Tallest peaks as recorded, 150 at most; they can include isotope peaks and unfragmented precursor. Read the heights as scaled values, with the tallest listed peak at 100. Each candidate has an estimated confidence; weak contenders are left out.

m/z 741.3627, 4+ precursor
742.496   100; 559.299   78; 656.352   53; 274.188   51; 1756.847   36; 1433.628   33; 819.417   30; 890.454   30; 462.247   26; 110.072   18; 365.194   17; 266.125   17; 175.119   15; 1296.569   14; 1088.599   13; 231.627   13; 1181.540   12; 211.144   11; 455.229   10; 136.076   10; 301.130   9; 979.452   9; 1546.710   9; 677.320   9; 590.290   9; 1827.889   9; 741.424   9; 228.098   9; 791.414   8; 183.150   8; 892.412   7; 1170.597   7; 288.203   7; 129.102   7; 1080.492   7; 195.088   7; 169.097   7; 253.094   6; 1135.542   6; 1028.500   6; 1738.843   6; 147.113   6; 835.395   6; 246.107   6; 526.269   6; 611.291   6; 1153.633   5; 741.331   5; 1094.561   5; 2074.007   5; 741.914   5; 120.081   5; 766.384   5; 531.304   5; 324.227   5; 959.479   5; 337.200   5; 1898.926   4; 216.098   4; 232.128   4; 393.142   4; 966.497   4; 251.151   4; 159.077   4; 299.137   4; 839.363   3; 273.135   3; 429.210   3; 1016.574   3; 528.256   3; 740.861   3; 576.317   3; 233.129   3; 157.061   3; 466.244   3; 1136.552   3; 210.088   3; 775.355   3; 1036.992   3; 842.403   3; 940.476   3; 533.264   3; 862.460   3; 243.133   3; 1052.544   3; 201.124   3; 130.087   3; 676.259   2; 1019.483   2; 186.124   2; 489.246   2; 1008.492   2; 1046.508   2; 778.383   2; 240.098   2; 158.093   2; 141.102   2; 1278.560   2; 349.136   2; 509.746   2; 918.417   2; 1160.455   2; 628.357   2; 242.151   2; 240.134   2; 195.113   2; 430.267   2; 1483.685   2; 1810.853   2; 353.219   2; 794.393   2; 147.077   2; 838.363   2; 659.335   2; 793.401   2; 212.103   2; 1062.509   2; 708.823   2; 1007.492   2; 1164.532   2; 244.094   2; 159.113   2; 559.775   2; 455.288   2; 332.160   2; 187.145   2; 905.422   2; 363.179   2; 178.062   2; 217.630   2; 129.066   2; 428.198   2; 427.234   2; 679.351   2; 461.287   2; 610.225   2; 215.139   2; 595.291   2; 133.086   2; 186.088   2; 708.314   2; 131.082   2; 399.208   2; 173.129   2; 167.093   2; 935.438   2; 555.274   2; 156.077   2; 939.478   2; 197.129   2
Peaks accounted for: 175.119 y1 | 274.188 y2 | 195.113 y3²⁺ | 533.264 y5 | 590.290 y6 | 677.320 y7 | 835.395 y9 | 892.412 y10 | 979.452 y11 | 1080.492 y12 | 1181.540 y13 | 1296.569 y14 | 1433.628 y15 | 1546.710 y16 | 1756.847 y18 | 1827.889 y19 | 1898.926 y20 | 1036.992 y22²⁺ | 195.088 b2 | 266.125 b3 | 365.194 b4 | 462.247 b5 | 231.627 b5²⁺ | 559.299 b6 | 656.352 b7 | 819.417 b8 | 890.454 b9 | 489.246 b10²⁺ | 158.093 y1-NH3 | 429.210 y4-NH3 | 1278.560 y14-H2O | 708.314 y15-H2O²⁺ | 1738.843 y18-H2O | 1810.853 y19-NH3 | 959.479 b10-H2O | 1046.508 b11-H2O | 167.093 a2 | 337.200 a4 | 531.304 a6 | 628.357 a7 | 862.460 a9 | 131.082 internal AS-CO | 141.102 internal AP-CO | 159.077 internal AS | 169.097 internal AP | 183.150 internal PL-CO | 197.129 internal VP | 211.144 internal PL | 216.098 internal GGT | 228.098 internal ASS-H2O | 240.134 internal AAP | 246.107 internal ASS | 251.151 internal IH | 253.094 internal HD | 324.227 internal PLI | 332.160 internal PYA | 353.219 internal AAPL | 455.229 internal PPPY | 461.287 internal PLIH | 526.269 internal PPPYA | 576.317 internal PLIHD | 110.072 H immonium | 136.076 Y immonium | 232.128 b5²⁺ iso1
Potential peptides:
1. GHAVPPPYASSAAPLIHDTTSGGTSGSGDVR (0.98)
Elemental formula: C126H196N38O45
Monoisotopic mass: 2961.4217 Da
Precursor mass error: +0.0 ppm
Stretches of unproven order: G1-H2, P14-L15, G23-T24, S27-G28

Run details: Organisms in this study: Spodoptera frugiperda and Trichoplusia ni. Sample conditions: strain: Sf21; material: cells; extract: tryptic peptides, high pH reversed-phase prefractionated; method: MaxQuant Andromeda peak list, HCD FTMS. Digested with trypsin. Fragments with a clear isotope pattern were recalculated as singly charged ions.